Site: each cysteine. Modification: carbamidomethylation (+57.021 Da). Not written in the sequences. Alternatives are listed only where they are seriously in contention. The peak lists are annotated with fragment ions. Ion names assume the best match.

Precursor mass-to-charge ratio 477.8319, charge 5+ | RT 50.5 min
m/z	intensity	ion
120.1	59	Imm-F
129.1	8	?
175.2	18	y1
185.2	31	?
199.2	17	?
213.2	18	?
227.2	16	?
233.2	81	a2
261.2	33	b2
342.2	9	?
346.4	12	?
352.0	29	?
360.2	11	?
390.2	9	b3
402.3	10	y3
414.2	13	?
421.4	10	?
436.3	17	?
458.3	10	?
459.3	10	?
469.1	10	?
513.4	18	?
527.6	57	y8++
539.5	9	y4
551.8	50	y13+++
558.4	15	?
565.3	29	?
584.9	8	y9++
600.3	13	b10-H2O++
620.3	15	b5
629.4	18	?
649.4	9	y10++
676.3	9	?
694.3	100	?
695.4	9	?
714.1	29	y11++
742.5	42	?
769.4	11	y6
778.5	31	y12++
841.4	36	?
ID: FLEDDLPEEEDKRTEHLNR - 99%
Formula: C101H157N29O38; Share of listed intensity explained: 47%; Cleavages seen: 13 of 18; Source protein: Putative helicase (SPN3US_0073, G5DEG6); Taxon: Salmonella phage; Residues the ladder does not order: F1-L2, K12-R13, T14-E15, L17-N18

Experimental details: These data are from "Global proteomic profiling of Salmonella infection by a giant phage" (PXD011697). Material from Salmonella phage SPN3US was analysed. Experimental condition: material: cells; medium: M9CA medium with glucose. Digestion was done with trypsin. Measured on Orbitrap Fusion Lumos. Expect fragment mass errors of up to 0.5 m/z.